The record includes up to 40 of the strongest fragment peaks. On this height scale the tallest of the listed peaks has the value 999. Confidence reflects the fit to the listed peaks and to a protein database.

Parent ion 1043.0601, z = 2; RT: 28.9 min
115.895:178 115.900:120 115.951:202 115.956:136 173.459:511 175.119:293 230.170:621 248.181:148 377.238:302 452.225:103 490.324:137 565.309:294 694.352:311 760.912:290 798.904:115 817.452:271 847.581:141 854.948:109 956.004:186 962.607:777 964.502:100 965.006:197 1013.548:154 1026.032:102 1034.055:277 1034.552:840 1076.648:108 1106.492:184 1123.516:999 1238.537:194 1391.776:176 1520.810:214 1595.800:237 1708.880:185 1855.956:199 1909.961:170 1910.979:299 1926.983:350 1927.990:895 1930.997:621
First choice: [TMT6plex]-FIK[TMT6plex]DNWEELYNR
Match probability: 0.99
Also possible: none
Monoisotopic mass: 2084.1097 Da | Error: -1.9 ppm | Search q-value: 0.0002 | From protein: Puromycin-sensitive aminopeptidase (NPEPPS, P55786) | Position in protein: 830-841 | Neutral mass: 2084.106 Da | Stretches of unproven order: W6-E7, Y10-N11
Explained peaks: 175.119 (y1); 452.225 (y3); 565.309 (y4); 694.352 (y5); 1123.516 (y8); 1238.537 (y9); 1595.800 (y10); 1708.880 (y11); 854.948 (y11++); 377.238 (b1); 490.324 (b2); 847.581 (b3); 962.607 (b4); 1076.648 (b5); 1391.776 (b7); 1520.810 (b8); 760.912 (b8++); 817.452 (b9++); 956.004 (b11++); 1106.492 (y8-NH3); 1034.055 (precursor-H2O++); 1034.552 (precursor-NH3++); 230.170 (tag ion)

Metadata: The analysed material came from Homo sapiens. The sample: material: sperm from semen; clinical group: normal. The enzyme used for digestion was trypsin. Mass spectrometer Orbitrap Fusion, fragmentation HCD.